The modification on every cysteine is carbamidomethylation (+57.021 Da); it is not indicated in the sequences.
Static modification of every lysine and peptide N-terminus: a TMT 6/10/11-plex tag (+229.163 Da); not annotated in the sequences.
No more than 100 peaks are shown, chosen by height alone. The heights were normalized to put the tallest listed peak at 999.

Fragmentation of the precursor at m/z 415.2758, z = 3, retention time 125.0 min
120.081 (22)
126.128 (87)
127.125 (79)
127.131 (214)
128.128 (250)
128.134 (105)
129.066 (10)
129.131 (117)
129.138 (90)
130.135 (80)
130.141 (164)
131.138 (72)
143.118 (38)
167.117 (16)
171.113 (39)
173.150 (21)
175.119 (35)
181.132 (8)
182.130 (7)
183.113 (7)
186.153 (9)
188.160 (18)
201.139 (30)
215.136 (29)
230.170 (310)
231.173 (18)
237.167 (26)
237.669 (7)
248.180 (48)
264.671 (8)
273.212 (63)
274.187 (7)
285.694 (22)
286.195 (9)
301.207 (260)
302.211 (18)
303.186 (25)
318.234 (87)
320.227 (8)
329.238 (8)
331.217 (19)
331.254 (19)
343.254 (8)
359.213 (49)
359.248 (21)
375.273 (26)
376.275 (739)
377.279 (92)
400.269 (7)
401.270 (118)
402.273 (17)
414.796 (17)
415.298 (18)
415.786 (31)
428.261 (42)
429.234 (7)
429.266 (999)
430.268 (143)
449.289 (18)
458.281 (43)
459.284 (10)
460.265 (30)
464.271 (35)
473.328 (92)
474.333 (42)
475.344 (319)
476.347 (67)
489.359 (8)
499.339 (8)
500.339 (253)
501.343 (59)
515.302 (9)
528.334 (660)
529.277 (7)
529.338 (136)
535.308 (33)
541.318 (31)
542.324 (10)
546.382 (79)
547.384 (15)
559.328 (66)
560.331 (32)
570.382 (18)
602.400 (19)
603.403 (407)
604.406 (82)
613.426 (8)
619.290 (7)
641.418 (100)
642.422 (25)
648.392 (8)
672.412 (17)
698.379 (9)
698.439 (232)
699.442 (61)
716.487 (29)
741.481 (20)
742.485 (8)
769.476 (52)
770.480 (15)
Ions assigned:
* 376.275 = y1+ +K
* 475.344 = y2+ +V
* 546.382 = y3+ +A
* 603.403 = y4+ +G
* 716.487 = y5+ +L
* 301.207 = b1+ +A
* 429.266 = b2+ +Q
* 528.334 = b3+ +V
* 641.418 = b4+ +L
* 698.439 = b5+ +G
* 769.476 = b6+ +A
* 359.248 = y1-NH3+
* 273.212 = a1+
* 401.270 = a2+
* 500.339 = a3+
* 613.426 = a4+
* 741.481 = a6+
* 129.066 = internal GA
* 143.118 = internal LG-CO
* 171.113 = internal LG
* 230.170 = whole tag
* 126.128 = reporter ion
* 127.125 = reporter ion
* 127.131 = reporter ion
* 128.128 = reporter ion
* 128.134 = reporter ion
* 129.131 = reporter ion
* 129.138 = reporter ion
* 130.135 = reporter ion
* 130.141 = reporter ion
* 131.138 = reporter ion
* 231.173 = whole tag isotope
* 302.211 = b1+ isotope
* 377.279 = y1+ isotope
* 402.273 = a2+ isotope
* 430.268 = b2+ isotope
* 476.347 = y2+ isotope
* 501.343 = a3+ isotope
* 529.338 = b3+ isotope
* 547.384 = y3+ isotope
* 604.406 = y4+ isotope
* 642.422 = b4+ isotope
* 699.442 = b5+ isotope
* 742.485 = a6+ isotope
* 770.480 = b6+ isotope
Candidate: AQVLGAVK
Assignment confidence: 0.99
Other candidates: nothing close
Modified residues: only the fixed ones
Chemical formula: C51[13C]8H104N12[15N]2O14
Calculated monoisotopic mass: 1242.8066 Da
Matched intensity: 84%
Bonds covered: 7 of 7
Taxon: Homo sapiens

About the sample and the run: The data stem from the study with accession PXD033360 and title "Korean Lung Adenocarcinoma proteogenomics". Origin (species): Homo sapiens. The proteins were cleaved with trypsin. Fragmentation: HCD; instrument: Q Exactive.